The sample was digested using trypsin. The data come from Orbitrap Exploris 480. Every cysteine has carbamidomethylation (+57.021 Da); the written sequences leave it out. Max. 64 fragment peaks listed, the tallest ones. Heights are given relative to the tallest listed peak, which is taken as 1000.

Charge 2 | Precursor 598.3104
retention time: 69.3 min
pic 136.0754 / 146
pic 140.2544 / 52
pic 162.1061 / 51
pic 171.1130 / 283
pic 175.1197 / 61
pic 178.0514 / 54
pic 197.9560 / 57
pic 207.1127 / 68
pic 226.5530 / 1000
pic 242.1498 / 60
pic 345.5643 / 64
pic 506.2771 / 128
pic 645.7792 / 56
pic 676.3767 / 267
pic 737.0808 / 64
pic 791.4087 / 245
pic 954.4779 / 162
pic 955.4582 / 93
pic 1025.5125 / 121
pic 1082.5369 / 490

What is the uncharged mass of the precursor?
In daltons, 1194.606, from (m/z − 1.00728) × 2.

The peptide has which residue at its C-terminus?
Residue: arginine (R).

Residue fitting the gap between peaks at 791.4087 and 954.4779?
The spacing of 163.0692 matches tyrosine (Y), whose residue mass is 163.0633.

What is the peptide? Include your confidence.
IGAYDGIMSLR
Posterior probability: 99%

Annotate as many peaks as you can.
175.1197 is y1; 506.2771 is y4; 676.3767 is y6; 791.4087 is y7; 954.4779 is y8; 1025.5125 is y9; 1082.5369 is y10; 171.1130 is b2; 242.1498 is b3; 136.0754 is Y immonium

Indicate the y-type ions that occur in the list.
y1, y4, y6, y7, y8, y9 and y10.

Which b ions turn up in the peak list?
b2 and b3.

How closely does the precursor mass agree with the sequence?
From the calculated m/z, 598.3106, an error of -0.4 ppm follows.

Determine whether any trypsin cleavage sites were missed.
None were missed.